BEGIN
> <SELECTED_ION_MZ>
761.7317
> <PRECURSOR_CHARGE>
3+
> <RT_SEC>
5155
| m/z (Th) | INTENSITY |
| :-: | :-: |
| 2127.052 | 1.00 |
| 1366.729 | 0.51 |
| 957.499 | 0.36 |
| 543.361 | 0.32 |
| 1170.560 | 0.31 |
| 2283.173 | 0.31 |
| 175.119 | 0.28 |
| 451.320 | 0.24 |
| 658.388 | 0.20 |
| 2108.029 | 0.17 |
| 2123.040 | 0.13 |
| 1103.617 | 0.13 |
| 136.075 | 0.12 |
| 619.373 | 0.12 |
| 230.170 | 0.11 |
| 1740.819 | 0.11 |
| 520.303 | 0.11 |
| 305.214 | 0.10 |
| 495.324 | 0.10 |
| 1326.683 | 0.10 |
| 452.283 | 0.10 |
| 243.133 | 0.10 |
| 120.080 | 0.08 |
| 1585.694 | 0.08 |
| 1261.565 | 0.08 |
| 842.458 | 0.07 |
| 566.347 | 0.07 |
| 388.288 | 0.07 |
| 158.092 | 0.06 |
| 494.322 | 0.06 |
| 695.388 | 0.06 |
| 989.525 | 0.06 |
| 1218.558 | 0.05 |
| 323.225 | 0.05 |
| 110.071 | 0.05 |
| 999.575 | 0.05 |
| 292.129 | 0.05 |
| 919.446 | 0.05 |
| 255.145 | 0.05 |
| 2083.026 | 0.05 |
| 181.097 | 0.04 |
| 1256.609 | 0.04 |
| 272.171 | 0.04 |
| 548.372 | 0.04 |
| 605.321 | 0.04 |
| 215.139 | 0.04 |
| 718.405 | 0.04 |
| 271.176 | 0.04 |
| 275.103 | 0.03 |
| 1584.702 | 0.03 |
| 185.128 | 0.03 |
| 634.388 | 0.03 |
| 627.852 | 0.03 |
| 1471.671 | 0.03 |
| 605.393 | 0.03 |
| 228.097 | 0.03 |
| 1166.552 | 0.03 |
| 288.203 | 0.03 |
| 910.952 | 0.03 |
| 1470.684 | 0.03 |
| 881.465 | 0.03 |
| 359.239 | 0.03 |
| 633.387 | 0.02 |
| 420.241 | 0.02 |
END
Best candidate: (tmtpro)-GTGVVTSVPSDSPDDLAALR and a sodium ion in place of a proton (+21.982 Da), position not fixed by the fragments, probability 0.40
Measured neutral mass: 2282.173 Da
Ion assignments: 158.092 y1-NH3, 175.119 y1, 271.176 y2-NH3, 288.203 y2, 305.214 tag ion, 359.239 y3, 520.303 b3, 543.361 y5, 619.373 b4, 658.388 y6, 910.952 y18^2+, 957.499 y9, 1261.565 y12-NH3, 1326.683 b11, 1740.819 b15, 2283.173 prec

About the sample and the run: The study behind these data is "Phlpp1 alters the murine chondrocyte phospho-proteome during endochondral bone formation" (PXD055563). Material from Mus musculus was analysed. Recorded for this sample: material: chondrocytes; extract: total protein (unenriched); fraction: 06. Enzyme used for proteolysis: trypsin. Instrument: Orbitrap Fusion Lumos.